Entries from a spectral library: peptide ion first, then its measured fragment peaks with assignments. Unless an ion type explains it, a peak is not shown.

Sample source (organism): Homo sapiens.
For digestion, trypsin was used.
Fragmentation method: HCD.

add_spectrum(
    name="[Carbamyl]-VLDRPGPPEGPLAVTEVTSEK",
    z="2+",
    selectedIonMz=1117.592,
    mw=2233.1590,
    data=[
    (129.102, 0.306, "y1-18"),
    (130.086, 0.144, "y1-17"),
    (143.081, 0.116, "b1"),
    (147.112, 0.367, "y1"),
    (201.123, 0.141, "internal VT"),
    (231.097, 0.177, "internal TE"),
    (258.144, 0.262, "y2-18"),
    (276.154, 0.267, "y2"),
    (312.154, 0.114, "internal VTE-18"),
    (330.165, 0.132, "internal VTE"),
    (363.186, 0.764, "y3"),
    (464.233, 1.000, "y4"),
    (527.292, 0.799, "b4"),
    (563.301, 0.454, "y5"),
    (636.338, 0.192, "b12^2+"),
    (671.857, 0.215, "b13^2+"),
    (681.365, 0.217, "b6"),
    (692.338, 0.158, "y6"),
    (793.390, 0.390, "y7"),
    (892.460, 0.126, "y8"),
    (932.490, 0.283, "y18^2+"),
    (963.497, 0.109, "y9"),
    (1004.513, 0.306, "b9"),
    (1046.546, 0.133, "y20^2+"),
    (1061.534, 0.286, "b10"),
    (1108.578, 0.135, "precursor-18^2+"),
    (1109.071, 0.848, "precursor-17^2+"),
    (1230.653, 0.135, "y12"),
    (1271.669, 0.227, "b12"),
    (1342.707, 0.364, "b13"),
    (1413.778, 0.182, "a14"),
    (1441.774, 0.370, "b14"),
    (1542.824, 0.111, "b15"),
    (1654.836, 0.129, "b16-17"),
    (1671.864, 0.350, "b16"),
    (1707.874, 0.157, "y17"),
    (1770.931, 0.151, "b17")
]
)
ID confidence: 0.99

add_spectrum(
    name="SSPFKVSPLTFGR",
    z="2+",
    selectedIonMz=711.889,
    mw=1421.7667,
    data=[
    (120.081, 0.202, "imm(F)"),
    (147.076, 0.080, "a2"),
    (175.071, 0.056, "b2"),
    (175.119, 0.099, "y1"),
    (183.149, 0.071, "internal PL-28"),
    (211.144, 0.043, "internal PL"),
    (217.133, 0.436, "internal PF-28"),
    (245.128, 0.331, "internal PF"),
    (254.113, 0.204, "b3-18"),
    (272.123, 0.084, "b3"),
    (276.170, 0.161, "internal FK"),
    (373.223, 0.362, "internal PFK"),
    (391.196, 0.065, "a4"),
    (419.192, 0.045, "b4"),
    (472.292, 0.125, "internal PFKV"),
    (480.256, 0.047, "y4"),
    (502.797, 0.165, "y9^2+"),
    (559.324, 0.068, "internal PFKVS"),
    (576.331, 0.066, "y10^2+"),
    (624.857, 0.230, "y11^2+"),
    (628.345, 0.069, "b6-18"),
    (646.356, 0.109, "b6"),
    (668.374, 0.042, "y12^2+"),
    (690.392, 0.471, "y6"),
    (733.390, 0.048, "b7"),
    (777.423, 1.000, "y7"),
    (876.491, 0.965, "y8"),
    (1004.586, 0.391, "y9"),
    (1151.655, 0.194, "y10"),
    (1248.704, 0.089, "y11")
]
)
ID confidence: 0.99

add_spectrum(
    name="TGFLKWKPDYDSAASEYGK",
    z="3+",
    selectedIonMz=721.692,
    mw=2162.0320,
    data=[
    (120.082, 1.000, "imm(F)"),
    (129.104, 0.688, "y1-18"),
    (130.088, 0.120, "y1-17"),
    (131.083, 0.081, "a2"),
    (136.077, 0.243, "imm(Y)"),
    (147.114, 0.141, "y1"),
    (159.078, 0.160, "b2"),
    (159.093, 0.096, "imm(W)"),
    (186.126, 0.105, "y2-18"),
    (204.136, 0.341, "y2"),
    (213.089, 0.222, "internal PD"),
    (242.188, 0.157, "internal LK"),
    (306.147, 0.814, "b3"),
    (315.185, 0.237, "internal KW"),
    (367.201, 0.512, "y3"),
    (376.154, 0.099, "internal PDY"),
    (391.237, 0.094, "a4"),
    (419.233, 0.152, "b4"),
    (443.283, 0.080, "internal KWK"),
    (491.182, 0.285, "internal PDYD"),
    (496.247, 0.088, "y4"),
    (537.297, 0.087, "b9^2+"),
    (583.277, 0.296, "y5"),
    (651.782, 0.085, "y12^2+"),
    (654.315, 0.340, "y6"),
    (715.400, 0.099, "b6-18"),
    (715.833, 0.111, "y13^2+"),
    (725.354, 0.213, "y7"),
    (733.411, 0.232, "b6"),
    (812.386, 0.435, "y8"),
    (872.915, 0.099, "y15^2+"),
    (873.419, 0.137, "y15^2+ M+1"),
    (927.412, 0.234, "y9"),
    (1090.478, 0.227, "y10"),
    (1302.562, 0.360, "y12")
]
)
ID confidence: 0.99